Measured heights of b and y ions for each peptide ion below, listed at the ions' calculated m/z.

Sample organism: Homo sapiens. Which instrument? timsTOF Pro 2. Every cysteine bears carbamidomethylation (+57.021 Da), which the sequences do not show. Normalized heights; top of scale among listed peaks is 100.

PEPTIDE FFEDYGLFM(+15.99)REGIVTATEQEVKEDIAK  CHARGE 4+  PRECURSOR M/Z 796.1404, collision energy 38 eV
424.187 91 b3
539.214 97 b4
680.851 75 y12²⁺
702.277 30 b5
726.319 73 b11²⁺
731.375 86 y13²⁺
802.467 68 y7
930.483 44 y17²⁺
931.509 74 y8
1059.568 56 y9
1289.658 71 y11
1368.647 56 b23²⁺
1379.684 100 y24²⁺
1461.743 61 y13

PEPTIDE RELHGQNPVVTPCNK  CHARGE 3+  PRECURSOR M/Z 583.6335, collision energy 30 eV
261.156 19 y2
268.651 25 b4²⁺
286.151 7 b2
297.161 15 b5²⁺
361.191 17 b6²⁺
399.235 26 b3
409.215 35 y7²⁺
418.212 80 b7²⁺
421.186 18 y3
457.742 11 y8²⁺
466.738 37 b8²⁺
514.763 13 y9²⁺
516.273 76 b9²⁺
518.239 83 y4
536.294 77 b4
565.807 28 b10²⁺
593.315 29 b5
607.303 13 y11²⁺
616.331 10 b11²⁺
619.287 63 y5
664.857 9 b12²⁺
675.833 10 y12²⁺
718.355 100 y6
721.374 31 b6
732.375 18 y13²⁺
744.872 20 b13²⁺
796.896 12 y14²⁺
801.894 14 b14²⁺
817.424 27 y7
835.417 70 b7
914.476 49 y8
1028.519 23 y9
1031.538 9 b9
1130.607 10 b10
1156.578 6 y10
1213.599 11 y11
1231.654 9 b11

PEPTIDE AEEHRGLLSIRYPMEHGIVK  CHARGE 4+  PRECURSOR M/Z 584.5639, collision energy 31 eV
340.659 48 b6²⁺
397.201 59 b7²⁺
416.287 58 y4
453.743 82 b8²⁺
537.276 100 y9²⁺
615.327 55 y10²⁺
680.311 34 b6
682.388 49 y6
713.383 93 b12²⁺
715.385 75 y12²⁺
771.927 47 y13²⁺
793.395 29 b7
813.429 36 y7
856.979 77 y15²⁺
891.951 62 b15²⁺
906.479 36 b8
910.482 80 y8
988.992 47 b17²⁺